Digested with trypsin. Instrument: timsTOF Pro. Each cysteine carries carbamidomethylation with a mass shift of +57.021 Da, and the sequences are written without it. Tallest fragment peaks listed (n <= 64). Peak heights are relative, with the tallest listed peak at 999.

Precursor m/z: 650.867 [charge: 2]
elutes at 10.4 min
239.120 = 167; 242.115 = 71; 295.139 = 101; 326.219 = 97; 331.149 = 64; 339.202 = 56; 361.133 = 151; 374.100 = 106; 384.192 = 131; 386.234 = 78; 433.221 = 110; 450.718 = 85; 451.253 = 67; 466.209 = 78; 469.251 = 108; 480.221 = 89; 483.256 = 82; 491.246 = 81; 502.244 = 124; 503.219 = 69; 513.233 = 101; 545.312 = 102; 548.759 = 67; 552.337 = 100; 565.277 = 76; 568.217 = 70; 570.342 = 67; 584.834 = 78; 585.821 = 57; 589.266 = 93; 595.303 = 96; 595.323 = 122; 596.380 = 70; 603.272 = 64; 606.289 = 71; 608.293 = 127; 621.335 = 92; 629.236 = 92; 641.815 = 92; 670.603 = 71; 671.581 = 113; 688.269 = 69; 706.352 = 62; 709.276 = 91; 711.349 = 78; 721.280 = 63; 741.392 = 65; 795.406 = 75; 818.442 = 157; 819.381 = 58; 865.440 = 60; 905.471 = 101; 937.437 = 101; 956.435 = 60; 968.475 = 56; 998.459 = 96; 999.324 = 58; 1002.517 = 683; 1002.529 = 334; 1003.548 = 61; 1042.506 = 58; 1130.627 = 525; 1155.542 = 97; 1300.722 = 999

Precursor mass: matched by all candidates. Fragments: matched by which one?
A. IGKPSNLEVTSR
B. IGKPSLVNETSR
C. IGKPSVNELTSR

B fits best. Count of matched b and y ions: 4 for A, 6 for B and 4 for C.

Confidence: very strong
Annotation: {"y5-17": 589.266, "b6": 596.380, "y5": 606.289, "y7": 818.442, "y8": 905.471, "y9": 1002.517, "y10": 1130.627, "p": 1300.722}